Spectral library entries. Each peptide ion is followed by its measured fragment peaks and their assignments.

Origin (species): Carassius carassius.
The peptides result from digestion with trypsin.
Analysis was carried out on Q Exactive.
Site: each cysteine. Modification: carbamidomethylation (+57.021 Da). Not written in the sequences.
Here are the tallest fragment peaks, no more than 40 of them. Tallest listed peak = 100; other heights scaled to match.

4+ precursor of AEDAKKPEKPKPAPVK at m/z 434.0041
mz 155.082 abund 9
mz 162.614 abund 4
mz 169.134 abund 4
mz 173.093 abund 23 <a_2>
mz 200.140 abund 3 <AK internal>
mz 201.088 abund 13 <b_2>
mz 208.954 abund 9
mz 210.951 abund 22
mz 212.947 abund 4
mz 226.156 abund 10 <KP internal>
mz 256.166 abund 6 <y_5(2+)>
mz 301.143 abund 8
mz 322.917 abund 4
mz 336.902 abund 3
mz 338.890 abund 17
mz 343.235 abund 12 <y_3>
mz 355.197 abund 8 <KPE internal>
mz 356.900 abund 4
mz 368.740 abund 3 <y_7(2+)>
mz 398.857 abund 14
mz 411.992 abund 3
mz 443.263 abund 3 <DAKK internal>
mz 511.326 abund 21 <y_5>
mz 512.317 abund 6
mz 546.872 abund 3
mz 580.346 abund 3 <PEKPK internal>
mz 650.427 abund 9
mz 736.472 abund 16 <y_7>
mz 749.436 abund 4
mz 944.555 abund 16
mz 1090.664 abund 35 <y_10>
mz 1218.761 abund 21 <y_11>
mz 1386.816 abund 11
mz 1417.885 abund 11 <y_13>
mz 1514.904 abund 16 <y_14-H2O>
mz 1532.920 abund 100 <y_14>
mz 1643.939 abund 42 <y_15-H2O>
mz 1661.961 abund 11 <y_15>
mz 1727.413 abund 4
mz 1733.001 abund 34 <parent>
Certainty: firm, 99%

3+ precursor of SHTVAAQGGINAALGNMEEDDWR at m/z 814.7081
mz 225.098 abund 9 <b_2>
mz 228.134 abund 3 <IN internal>
mz 257.197 abund 7
mz 294.181 abund 4
mz 308.208 abund 4
mz 326.147 abund 4 <b_3>
mz 355.068 abund 3
mz 361.198 abund 31 <y_2>
mz 476.225 abund 4 <y_3>
mz 496.250 abund 4 <b_5>
mz 546.872 abund 3
mz 567.289 abund 4 <b_6>
mz 650.274 abund 10
mz 695.346 abund 8 <b_7>
mz 720.293 abund 10 <y_5>
mz 756.910 abund 5
mz 809.387 abund 19 <b_9>
mz 849.333 abund 18 <y_6>
mz 877.422 abund 3
mz 922.466 abund 5 <b_10>
mz 980.370 abund 10 <y_7>
mz 1089.546 abund 22 <b_12-H2O>
mz 1094.422 abund 16 <y_8>
mz 1107.556 abund 60 <b_12>
mz 1134.404 abund 9 <y_9-NH3>
mz 1135.422 abund 4
mz 1151.437 abund 89 <y_9>
mz 1178.584 abund 16 <b_13>
mz 1203.627 abund 16
mz 1264.522 abund 36 <y_10>
mz 1273.655 abund 5 <b_14-H2O>
mz 1335.577 abund 12 <y_11>
mz 1528.836 abund 58
mz 1529.839 abund 91
mz 1609.789 abund 10
mz 1626.813 abund 74
mz 1627.817 abund 100
mz 1988.490 abund 4
mz 2210.635 abund 4
mz 2441.473 abund 5
Certainty: firm, 99%

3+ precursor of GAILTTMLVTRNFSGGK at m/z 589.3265
mz 162.461 abund 2
mz 162.472 abund 2
mz 197.128 abund 2
mz 199.180 abund 7
mz 201.124 abund 2 <VT internal>
mz 203.102 abund 2 <TT internal>
mz 204.135 abund 2 <y_2>
mz 242.150 abund 13 <b_3>
mz 248.206 abund 2
mz 284.173 abund 2
mz 298.176 abund 3
mz 342.478 abund 2
mz 348.186 abund 2 <y_4>
mz 348.875 abund 2
mz 415.239 abund 2
mz 418.562 abund 4
mz 546.715 abund 3
mz 548.800 abund 3
mz 599.320 abund 4
mz 649.870 abund 10
mz 650.743 abund 2
mz 688.357 abund 2 <b_7>
mz 697.869 abund 3 <y_13-NH3(2+)>
mz 711.369 abund 3
mz 721.422 abund 3
mz 819.449 abund 3 <y_15(2+)>
mz 821.458 abund 3
mz 849.422 abund 3 <y_8-NH3>
mz 866.446 abund 12 <y_8>
mz 901.021 abund 3
mz 965.507 abund 16 <y_9>
mz 966.530 abund 4
mz 1078.598 abund 11 <y_10>
mz 1079.588 abund 4
mz 1209.637 abund 19 <y_11>
mz 1296.695 abund 6
mz 1310.688 abund 26 <y_12>
mz 1411.735 abund 100 <y_13>
mz 1506.800 abund 21 <y_14-H2O>
mz 1524.813 abund 98 <y_14>
Certainty: firm, 99%